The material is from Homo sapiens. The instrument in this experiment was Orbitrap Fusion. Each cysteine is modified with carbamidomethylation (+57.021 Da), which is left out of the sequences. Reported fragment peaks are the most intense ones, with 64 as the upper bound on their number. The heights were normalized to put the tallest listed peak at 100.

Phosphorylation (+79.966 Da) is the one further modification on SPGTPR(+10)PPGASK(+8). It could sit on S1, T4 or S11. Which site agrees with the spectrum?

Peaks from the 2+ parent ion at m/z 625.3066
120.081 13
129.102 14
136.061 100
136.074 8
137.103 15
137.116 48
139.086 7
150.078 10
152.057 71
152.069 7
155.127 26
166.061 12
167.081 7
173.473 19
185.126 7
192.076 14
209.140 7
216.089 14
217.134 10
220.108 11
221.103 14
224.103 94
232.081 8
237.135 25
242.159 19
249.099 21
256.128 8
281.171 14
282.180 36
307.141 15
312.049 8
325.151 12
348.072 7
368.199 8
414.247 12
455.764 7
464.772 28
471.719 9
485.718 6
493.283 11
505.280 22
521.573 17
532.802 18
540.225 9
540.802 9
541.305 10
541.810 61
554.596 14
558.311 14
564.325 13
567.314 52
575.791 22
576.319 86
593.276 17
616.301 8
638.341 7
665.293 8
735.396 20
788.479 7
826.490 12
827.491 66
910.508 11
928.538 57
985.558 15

The modification is placed on S1, which gives S(ph)PGTPR(+10)PPGASK(+8). The assignment to S1 agrees with y9++ at 464.772, y11++ at 541.810 and y9 at 928.538, while the assignment to T4 does not. The fragment evidence, y11++ at 541.810, y8 at 827.491 and y9 at 928.538, agrees with S1 but not with S11.

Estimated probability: 99%
Marked peaks: 155.127 -> y1; 242.159 -> y2; 564.325 -> y6; 827.491 -> y8; 414.247 -> y8++; 928.538 -> y9; 464.772 -> y9++; 985.558 -> y10; 493.283 -> y10++; 541.810 -> y11++; 137.116 -> y1-H2O; 455.764 -> y9-H2O++; 532.802 -> y11-H2O++; 167.081 -> b2-H3PO4; 224.103 -> b3-H3PO4; 325.151 -> b4-H3PO4; 576.319 -> parent-H3PO4++; 616.301 -> parent-H2O++; 256.128 -> int(PGT)